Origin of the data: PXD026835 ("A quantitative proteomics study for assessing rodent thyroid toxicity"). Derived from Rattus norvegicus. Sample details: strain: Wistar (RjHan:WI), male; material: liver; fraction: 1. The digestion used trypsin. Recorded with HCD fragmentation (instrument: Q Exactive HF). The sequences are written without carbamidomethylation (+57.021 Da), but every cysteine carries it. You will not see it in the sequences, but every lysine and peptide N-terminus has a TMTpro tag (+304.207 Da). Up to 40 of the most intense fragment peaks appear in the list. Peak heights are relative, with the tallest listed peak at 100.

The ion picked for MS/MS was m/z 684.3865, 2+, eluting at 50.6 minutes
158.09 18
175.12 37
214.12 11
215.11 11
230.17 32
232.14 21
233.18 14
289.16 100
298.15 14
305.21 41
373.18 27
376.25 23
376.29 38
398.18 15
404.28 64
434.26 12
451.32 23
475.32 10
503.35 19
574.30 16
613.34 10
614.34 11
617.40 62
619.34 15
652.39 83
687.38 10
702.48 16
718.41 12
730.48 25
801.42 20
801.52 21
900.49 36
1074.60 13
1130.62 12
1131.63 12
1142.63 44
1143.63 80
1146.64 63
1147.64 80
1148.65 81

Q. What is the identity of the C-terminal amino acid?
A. Arginine, i.e. R.

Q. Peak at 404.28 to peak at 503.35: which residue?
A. The peaks are 99.07 apart, matching valine (V) with residue mass 99.07.

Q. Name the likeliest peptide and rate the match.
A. VVNIASTM[+15.9949]GR
ID confidence: secure

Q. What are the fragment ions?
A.
m/z 652.39: precursor-CH4SO 2+
m/z 404.28: b1
m/z 617.40: b3
m/z 305.21: whole tag
m/z 376.29: a1
m/z 175.12: y1
m/z 900.49: y9-CH4SO
m/z 730.48: b4
m/z 232.14: y2
m/z 801.52: b5
m/z 801.42: y8-CH4SO
m/z 503.35: b2
m/z 158.09: y1-NH3
m/z 702.48: a4
m/z 574.30: y6-CH4SO
m/z 215.11: y2-NH3
m/z 687.38: y7-CH4SO

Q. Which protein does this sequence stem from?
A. Retinol dehydrogenase 7 (Rdh7, P55006), residues 159 to 168.

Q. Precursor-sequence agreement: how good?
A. Using the theoretical m/z of 684.3854, one obtains an error of +1.6 ppm.

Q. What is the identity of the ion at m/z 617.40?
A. The peak at m/z 617.40 is assigned to b3, which represents the first 3 residues (VVN), charge 1+.